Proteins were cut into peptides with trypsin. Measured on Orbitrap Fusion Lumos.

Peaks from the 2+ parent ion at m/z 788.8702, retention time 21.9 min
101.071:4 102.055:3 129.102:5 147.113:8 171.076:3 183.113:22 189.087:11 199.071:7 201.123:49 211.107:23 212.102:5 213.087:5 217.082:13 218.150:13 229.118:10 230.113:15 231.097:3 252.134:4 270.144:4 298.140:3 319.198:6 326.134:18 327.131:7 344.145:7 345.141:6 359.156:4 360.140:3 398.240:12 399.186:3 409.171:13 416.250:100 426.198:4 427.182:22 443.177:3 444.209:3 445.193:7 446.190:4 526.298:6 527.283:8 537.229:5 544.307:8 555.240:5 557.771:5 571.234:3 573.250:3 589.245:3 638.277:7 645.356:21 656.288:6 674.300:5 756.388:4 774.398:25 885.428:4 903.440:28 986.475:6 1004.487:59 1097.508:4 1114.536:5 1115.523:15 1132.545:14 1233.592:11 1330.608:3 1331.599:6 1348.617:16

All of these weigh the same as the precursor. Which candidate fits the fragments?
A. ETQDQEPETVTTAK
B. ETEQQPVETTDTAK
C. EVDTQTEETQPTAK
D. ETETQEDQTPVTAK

Best fit: C
Matched b and y ions per candidate: 5 for A, 5 for B, 17 for C and 6 for D.

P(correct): 99%
Annotated peaks:
ion	m/z
y1	147.113
y2	218.150
y3	319.198
y4	416.250
y5	544.307
y6	645.356
y7	774.398
y8	903.440
y9	1004.487
y10	1132.545
y11	1233.592
y12	1348.617
b2	229.118
b3	344.145
b4	445.193
b5	573.250
b6	674.300
y1-H2O	129.102
y4-H2O	398.240
y5-H2O	526.298
y5-NH3	527.283
y7-H2O	756.388
y8-H2O	885.428
y9-H2O	986.475
y10-H2O	1114.536
y10-NH3	1115.523
y10-H2O^2	557.771
y12-H2O	1330.608
y12-NH3	1331.599
b2-H2O	211.107
b3-H2O	326.134
b4-H2O	427.182
b5-H2O	555.240
b6-H2O	656.288
a1	102.055
a2	201.123
internal DT-CO	189.087
internal DT-H2O	199.071
internal TQ-H2O	212.102
internal TE-H2O	213.087
internal DT	217.082
internal TQ	230.113
internal TE	231.097
internal PTA-H2O	252.134
internal PTA	270.144
internal DTQ-H2O	327.131
internal DTQ	345.141
internal QTE	359.156
internal TEE	360.140
internal VDTQ	444.209
internal DTQT	446.190
imm(Q)	101.071